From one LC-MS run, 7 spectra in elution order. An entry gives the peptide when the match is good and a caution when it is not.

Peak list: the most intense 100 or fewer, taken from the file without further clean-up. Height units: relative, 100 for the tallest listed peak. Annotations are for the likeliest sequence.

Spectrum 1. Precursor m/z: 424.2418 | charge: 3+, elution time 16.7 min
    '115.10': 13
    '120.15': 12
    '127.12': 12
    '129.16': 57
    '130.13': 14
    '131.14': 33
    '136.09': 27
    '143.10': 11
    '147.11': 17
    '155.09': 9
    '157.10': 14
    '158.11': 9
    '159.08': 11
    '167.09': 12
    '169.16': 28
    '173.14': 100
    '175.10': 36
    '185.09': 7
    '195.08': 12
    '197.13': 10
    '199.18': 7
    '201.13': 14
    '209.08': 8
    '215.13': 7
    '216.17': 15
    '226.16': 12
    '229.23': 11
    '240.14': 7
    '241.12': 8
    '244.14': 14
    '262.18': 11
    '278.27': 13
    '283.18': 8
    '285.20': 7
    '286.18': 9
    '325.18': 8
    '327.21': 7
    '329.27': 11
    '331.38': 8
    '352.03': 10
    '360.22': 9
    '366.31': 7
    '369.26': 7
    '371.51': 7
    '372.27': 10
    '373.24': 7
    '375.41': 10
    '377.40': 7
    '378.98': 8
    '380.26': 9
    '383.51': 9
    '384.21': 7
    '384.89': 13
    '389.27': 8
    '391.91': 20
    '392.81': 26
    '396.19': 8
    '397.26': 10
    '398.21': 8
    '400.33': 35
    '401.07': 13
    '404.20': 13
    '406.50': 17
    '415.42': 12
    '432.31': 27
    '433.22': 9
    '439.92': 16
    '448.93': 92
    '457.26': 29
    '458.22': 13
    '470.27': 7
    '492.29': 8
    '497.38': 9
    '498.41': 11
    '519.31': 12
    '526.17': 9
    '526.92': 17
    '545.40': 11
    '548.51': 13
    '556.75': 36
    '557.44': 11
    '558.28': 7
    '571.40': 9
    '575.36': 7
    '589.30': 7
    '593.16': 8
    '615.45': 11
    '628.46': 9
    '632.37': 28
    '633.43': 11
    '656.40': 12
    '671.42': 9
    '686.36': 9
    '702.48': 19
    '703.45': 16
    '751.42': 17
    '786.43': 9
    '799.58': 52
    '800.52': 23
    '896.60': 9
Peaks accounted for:
a2: 173.14
y8²⁺: 448.93
y1-H2O: 129.16
y7: 799.58
y3: 400.33
y7 13C: 800.52
y6: 702.48
y1: 147.11
y2: 244.14
b2: 201.13
b7: 656.40
y5: 615.45
b8²⁺: 372.27
y6²⁺: 352.03
y8: 896.60
y9²⁺: 492.29
b6²⁺: 285.20
Candidate: SLSSPPSSKRPK 99%
Mass error: -0.4 ppm | Measured neutral mass: 1269.704 Da | Stretches of unproven order: S1-L2

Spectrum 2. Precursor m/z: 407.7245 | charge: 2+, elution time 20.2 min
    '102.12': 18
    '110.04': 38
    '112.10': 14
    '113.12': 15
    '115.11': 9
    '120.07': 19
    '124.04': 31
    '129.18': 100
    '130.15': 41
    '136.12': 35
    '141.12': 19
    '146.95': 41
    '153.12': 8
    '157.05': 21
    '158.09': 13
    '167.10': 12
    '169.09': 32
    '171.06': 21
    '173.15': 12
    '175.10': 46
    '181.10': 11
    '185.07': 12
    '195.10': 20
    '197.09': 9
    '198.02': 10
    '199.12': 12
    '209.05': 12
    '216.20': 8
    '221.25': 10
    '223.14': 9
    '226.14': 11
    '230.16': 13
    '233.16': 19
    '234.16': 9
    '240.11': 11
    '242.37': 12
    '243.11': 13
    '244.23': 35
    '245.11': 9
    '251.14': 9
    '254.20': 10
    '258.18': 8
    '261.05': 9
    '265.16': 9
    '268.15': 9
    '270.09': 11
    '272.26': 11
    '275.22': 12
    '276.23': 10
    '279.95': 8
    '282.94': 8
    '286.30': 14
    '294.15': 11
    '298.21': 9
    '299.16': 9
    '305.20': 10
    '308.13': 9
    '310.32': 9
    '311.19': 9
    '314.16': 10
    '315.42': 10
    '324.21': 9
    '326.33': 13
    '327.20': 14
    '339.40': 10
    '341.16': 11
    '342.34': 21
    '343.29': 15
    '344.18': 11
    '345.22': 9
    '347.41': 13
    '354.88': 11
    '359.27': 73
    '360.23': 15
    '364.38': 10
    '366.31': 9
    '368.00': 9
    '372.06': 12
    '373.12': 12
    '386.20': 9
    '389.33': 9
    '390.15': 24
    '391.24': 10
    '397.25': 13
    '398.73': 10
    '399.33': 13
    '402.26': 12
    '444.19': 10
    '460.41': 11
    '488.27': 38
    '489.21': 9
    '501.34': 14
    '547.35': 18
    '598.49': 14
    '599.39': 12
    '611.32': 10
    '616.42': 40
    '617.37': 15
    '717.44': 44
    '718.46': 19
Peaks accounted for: no assignments
Candidate: no reliable match
Measured neutral mass: 813.434 Da

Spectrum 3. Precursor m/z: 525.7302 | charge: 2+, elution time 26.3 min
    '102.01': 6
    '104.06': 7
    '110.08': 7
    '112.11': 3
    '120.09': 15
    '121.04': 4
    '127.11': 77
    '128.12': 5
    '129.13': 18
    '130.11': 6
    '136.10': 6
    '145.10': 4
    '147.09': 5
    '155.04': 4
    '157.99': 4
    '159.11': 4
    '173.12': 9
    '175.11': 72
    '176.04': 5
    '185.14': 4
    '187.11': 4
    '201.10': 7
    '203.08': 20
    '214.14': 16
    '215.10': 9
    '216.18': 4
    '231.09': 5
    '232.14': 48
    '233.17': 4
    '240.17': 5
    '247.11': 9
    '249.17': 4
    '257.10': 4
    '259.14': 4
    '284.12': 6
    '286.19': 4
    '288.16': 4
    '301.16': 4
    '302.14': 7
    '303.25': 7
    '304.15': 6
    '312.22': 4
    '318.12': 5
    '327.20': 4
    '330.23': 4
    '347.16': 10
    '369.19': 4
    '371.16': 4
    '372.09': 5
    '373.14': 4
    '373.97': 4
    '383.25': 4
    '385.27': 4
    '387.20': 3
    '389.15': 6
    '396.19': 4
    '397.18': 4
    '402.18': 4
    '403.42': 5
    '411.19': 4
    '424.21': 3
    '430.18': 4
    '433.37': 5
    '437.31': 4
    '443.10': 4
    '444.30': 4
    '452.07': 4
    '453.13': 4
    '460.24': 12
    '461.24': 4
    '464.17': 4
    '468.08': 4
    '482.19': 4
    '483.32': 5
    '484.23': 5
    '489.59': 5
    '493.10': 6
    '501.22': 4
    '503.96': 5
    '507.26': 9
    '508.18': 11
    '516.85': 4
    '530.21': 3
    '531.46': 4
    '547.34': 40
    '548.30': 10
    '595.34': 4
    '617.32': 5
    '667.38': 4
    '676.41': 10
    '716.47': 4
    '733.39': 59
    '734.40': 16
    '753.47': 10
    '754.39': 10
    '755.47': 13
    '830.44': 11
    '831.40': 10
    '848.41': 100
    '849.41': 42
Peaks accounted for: no assignments
Candidate: unidentified
Measured neutral mass: 1049.446 Da

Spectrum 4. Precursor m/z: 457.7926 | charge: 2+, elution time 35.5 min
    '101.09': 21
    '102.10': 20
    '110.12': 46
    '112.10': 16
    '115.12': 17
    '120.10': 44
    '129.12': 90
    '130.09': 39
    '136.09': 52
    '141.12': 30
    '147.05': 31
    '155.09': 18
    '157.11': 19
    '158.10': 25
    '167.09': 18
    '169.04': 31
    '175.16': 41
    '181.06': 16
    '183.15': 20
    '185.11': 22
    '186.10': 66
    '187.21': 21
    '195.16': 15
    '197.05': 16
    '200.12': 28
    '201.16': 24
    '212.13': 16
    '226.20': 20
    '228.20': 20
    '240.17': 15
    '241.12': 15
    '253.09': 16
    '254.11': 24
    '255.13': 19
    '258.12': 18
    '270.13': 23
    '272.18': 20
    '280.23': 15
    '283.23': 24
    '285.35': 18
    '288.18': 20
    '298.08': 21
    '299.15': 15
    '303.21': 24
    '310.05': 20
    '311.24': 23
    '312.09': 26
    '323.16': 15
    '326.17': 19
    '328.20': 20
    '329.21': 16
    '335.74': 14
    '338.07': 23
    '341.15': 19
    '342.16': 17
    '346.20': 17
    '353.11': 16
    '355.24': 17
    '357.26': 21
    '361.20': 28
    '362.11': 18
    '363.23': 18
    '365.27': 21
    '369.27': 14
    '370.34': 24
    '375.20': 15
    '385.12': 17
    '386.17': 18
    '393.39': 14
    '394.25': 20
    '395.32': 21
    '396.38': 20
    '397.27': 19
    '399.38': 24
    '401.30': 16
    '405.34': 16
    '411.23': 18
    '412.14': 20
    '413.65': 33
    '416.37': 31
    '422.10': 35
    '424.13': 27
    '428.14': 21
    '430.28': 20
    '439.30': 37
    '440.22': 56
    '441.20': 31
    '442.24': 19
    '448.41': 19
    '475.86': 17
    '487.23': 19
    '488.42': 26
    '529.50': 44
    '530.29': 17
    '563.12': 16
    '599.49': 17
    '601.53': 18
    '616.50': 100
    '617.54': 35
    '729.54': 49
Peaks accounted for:
y5: 616.50
b2: 186.10
y6: 729.54
y1: 175.16
y5 13C: 617.54
y3: 416.37
a2 or y1-NH3: 158.10
b4-H2O: 394.25
y2: 288.18
y1-H2O: 157.11
Candidate: GQILSKLR 70%; alternatively something unlisted 30%
Measured neutral mass: 913.571 Da

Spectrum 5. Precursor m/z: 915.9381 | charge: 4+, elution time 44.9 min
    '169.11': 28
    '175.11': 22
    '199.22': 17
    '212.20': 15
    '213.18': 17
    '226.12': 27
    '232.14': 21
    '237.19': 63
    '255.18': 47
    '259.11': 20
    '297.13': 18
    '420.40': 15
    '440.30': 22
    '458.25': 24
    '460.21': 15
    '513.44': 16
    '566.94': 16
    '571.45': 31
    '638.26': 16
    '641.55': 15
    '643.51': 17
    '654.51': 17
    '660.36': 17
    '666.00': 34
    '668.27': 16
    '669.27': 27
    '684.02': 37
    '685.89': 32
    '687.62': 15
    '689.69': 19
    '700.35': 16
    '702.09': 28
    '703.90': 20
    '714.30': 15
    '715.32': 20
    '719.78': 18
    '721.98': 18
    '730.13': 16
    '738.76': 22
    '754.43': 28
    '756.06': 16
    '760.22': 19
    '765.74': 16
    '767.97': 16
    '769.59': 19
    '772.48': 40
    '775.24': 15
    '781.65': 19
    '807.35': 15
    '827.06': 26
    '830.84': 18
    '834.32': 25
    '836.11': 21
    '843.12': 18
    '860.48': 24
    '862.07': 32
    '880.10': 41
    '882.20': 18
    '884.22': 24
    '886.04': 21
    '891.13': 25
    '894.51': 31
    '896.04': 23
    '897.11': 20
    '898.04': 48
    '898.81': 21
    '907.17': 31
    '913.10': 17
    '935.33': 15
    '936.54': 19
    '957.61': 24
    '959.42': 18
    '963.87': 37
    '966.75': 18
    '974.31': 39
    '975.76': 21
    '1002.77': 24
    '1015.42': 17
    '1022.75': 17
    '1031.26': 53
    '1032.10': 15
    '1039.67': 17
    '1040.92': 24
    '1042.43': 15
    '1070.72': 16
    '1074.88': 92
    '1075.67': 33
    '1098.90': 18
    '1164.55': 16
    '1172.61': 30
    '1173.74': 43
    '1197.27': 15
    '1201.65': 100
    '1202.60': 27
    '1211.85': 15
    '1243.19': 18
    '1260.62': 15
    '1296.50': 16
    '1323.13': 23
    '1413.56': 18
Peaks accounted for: no assignments
Candidate: unidentified
Measured neutral mass: 3659.723 Da

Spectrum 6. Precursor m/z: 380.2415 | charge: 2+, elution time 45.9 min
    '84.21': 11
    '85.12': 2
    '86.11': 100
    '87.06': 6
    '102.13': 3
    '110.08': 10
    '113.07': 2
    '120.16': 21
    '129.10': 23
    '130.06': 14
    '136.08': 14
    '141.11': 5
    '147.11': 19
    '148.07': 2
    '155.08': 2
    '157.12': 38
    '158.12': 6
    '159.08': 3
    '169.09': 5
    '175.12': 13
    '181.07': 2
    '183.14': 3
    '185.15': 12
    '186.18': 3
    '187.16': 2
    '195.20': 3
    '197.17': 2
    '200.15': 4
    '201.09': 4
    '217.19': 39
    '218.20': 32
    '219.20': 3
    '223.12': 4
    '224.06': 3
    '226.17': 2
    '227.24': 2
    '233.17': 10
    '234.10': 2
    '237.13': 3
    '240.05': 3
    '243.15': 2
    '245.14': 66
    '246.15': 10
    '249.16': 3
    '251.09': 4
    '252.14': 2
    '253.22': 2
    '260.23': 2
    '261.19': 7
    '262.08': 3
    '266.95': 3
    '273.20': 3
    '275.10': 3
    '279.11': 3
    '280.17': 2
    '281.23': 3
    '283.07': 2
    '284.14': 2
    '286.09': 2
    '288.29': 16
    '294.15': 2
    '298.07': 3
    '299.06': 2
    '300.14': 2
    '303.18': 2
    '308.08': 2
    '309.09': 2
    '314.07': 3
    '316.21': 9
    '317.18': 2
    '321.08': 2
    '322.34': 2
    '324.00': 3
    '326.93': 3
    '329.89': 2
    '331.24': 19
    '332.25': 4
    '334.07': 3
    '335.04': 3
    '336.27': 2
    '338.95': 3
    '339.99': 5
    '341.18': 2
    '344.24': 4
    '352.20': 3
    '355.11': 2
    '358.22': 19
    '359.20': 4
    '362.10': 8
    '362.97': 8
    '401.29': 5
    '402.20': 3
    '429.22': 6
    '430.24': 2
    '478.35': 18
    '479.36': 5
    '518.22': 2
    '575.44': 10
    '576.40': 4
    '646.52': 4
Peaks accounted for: no assignments
Candidate: no peptide assigned
Measured neutral mass: 758.468 Da

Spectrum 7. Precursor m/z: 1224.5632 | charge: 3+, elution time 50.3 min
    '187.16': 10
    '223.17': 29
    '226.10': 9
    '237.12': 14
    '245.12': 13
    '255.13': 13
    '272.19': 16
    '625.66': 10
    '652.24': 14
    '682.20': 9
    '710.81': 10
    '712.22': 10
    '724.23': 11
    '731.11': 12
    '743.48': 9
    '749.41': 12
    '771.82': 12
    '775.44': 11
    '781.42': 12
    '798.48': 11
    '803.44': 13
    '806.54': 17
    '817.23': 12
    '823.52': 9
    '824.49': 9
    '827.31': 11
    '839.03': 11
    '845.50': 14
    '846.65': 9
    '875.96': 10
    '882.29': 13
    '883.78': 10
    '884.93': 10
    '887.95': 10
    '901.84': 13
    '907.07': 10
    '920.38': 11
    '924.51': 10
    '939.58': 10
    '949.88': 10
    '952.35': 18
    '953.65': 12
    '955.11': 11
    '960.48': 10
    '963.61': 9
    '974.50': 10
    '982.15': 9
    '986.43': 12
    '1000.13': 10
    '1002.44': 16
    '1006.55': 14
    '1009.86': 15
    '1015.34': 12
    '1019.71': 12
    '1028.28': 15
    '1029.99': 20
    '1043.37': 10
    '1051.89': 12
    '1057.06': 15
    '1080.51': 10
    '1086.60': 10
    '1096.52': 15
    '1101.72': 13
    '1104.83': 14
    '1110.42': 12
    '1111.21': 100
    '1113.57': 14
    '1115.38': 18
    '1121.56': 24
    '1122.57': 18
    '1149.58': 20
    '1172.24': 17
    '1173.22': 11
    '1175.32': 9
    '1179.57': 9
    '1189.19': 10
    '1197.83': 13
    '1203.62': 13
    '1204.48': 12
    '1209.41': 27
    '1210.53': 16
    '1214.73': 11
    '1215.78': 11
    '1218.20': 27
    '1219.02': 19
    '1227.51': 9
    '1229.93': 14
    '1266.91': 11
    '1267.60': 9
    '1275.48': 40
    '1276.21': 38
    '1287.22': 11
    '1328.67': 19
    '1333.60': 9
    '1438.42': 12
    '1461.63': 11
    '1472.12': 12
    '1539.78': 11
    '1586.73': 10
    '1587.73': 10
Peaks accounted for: no assignments
Candidate: no confident match
Measured neutral mass: 3670.668 Da

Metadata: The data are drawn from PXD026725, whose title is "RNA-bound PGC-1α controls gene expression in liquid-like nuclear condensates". The sample was sourced from Mus musculus. The digestion used trypsin. Fragments were measured at unit resolution, so match them within 0.5 m/z.